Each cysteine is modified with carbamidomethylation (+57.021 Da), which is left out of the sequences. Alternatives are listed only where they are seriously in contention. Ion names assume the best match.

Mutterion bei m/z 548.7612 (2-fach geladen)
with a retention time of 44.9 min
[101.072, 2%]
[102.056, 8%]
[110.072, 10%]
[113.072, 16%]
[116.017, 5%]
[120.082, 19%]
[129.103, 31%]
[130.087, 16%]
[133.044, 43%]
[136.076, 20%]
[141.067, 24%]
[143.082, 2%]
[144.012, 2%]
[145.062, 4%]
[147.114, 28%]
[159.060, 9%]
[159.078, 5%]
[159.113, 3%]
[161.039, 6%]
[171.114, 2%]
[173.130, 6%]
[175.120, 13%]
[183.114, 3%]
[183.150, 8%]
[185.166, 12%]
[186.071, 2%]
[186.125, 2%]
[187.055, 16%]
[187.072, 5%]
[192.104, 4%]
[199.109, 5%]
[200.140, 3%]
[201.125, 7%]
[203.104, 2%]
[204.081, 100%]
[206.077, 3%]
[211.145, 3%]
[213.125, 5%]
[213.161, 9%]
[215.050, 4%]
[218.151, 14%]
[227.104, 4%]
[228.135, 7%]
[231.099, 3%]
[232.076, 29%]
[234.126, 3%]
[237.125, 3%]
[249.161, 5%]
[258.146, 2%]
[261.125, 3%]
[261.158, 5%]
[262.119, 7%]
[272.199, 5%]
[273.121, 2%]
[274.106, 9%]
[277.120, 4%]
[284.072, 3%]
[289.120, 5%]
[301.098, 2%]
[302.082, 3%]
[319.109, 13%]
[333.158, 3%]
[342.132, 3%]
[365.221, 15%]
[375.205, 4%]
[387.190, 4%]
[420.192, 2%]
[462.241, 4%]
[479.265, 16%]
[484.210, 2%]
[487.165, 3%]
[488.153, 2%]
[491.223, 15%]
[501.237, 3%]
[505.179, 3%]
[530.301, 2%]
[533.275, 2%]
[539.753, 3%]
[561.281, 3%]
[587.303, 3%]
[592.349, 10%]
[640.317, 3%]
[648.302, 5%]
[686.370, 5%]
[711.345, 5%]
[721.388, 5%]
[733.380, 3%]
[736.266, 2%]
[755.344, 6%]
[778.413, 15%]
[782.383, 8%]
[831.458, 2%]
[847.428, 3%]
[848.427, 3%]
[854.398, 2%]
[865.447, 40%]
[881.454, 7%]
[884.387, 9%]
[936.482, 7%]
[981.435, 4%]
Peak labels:
102.06 → Imm-E
120.08 → Imm-F
129.10 → y1-H2O
130.09 → y1-NH3
133.04 → a1
141.07 → int(AS-H2O)
145.06 → int(SG)
147.11 → y1
159.08 → int(AS)
187.07 → int(GE)
200.14 → y2-H2O
201.13 → y2-NH3
204.08 → a2
218.15 → y2
228.14 → int(IN)
232.08 → b2
234.13 → int(NF-CO)
262.12 → int(NF)
274.11 → int(SGE)
301.10 → b3-H2O
319.11 → b3
333.16 → int(NFA)
365.22 → y3
375.21 → int(INF)
387.19 → int(SGEI)
462.24 → y4-NH3
479.27 → y4
487.17 → b5-H2O
505.18 → b5
539.75 → prec-H2O²⁺
592.35 → y5
721.39 → y6
778.41 → y7
847.43 → y8-H2O
848.43 → y8-NH3
865.45 → y8
936.48 → y9
First choice: CASGEINFAK, confident
Modifications: only the fixed ones
Formula: C46H73N13O16S
Theoretical neutral mass: 1095.5019 Da
Error: +5.4 ppm
Source protein: Small ribosomal subunit protein mS29 (CAALFM_C602370CA, A0A1D8PPW1)
Position in protein: 345-354
Taxon: Candida albicans
Observed mass: 1095.508 Da

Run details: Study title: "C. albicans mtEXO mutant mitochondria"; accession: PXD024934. The specimen is from Candida albicans. Sample details: material: isolated mitochondria; extract: FASP trypsin digest. Digestion enzyme: trypsin. Which instrument and fragmentation? LTQ Orbitrap Elite and HCD.